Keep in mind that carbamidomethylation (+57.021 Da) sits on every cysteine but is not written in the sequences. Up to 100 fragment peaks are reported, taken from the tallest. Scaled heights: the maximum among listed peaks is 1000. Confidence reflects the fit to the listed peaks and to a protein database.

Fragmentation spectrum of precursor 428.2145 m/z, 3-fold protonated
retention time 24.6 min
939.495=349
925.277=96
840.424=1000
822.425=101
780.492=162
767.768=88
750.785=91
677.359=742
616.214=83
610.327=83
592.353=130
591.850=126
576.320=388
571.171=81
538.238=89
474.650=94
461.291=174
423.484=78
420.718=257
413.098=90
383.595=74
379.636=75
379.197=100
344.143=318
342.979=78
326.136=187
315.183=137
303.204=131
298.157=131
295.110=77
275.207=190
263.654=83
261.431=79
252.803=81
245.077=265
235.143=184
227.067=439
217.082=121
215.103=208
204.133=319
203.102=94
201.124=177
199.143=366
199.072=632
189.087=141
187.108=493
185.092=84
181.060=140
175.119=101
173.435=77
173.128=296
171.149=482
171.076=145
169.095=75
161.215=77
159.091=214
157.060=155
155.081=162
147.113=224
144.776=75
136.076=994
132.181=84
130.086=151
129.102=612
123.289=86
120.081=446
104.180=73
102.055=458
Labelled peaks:
| m/z | ion |
|---|---|
| 147.113 | y1 +K |
| 275.207 | y2 +K |
| 461.291 | y3 +W |
| 576.320 | y4 +D |
| 677.359 | y5 +T |
| 840.424 | y6 +Y |
| 420.718 | y6++ |
| 939.495 | y7 +V |
| 245.077 | b2 +(ac)-SD |
| 344.143 | b3 +V |
| 129.102 | y1-H2O |
| 130.086 | y1-NH3 |
| 822.425 | y6-H2O |
| 227.067 | b2-H2O |
| 326.136 | b3-H2O |
| 102.055 | a1 |
| 217.082 | a2 |
| 171.149 | int(VV-CO) |
| 187.108 | int(DV-CO) |
| 199.143 | int(VV) |
| 215.103 | int(DV) |
| 315.183 | int(WK) |
| 136.076 | Y immonium |
| 159.091 | W immonium |
Best candidate: (ac)-SDVVYTDWKK - almost certain
Mods: acetylation on the N-terminus
Molecular formula: C59H87N13O19
Error: -1.9 ppm
Explained intensity: 60%
Bonds covered: 8 of 9
Protein match: Alpha-1-acid glycoprotein 1 (ORM1, P02763)
Protein positions: 171-180
Taxon: Homo sapiens
Residues whose order the peaks leave open: S1-D2

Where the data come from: Species of origin: Homo sapiens. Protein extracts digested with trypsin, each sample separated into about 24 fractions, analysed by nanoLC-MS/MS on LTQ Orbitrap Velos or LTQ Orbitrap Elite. The protein sample was treated with trypsin for digestion. MS2 fragmentation method: HCD.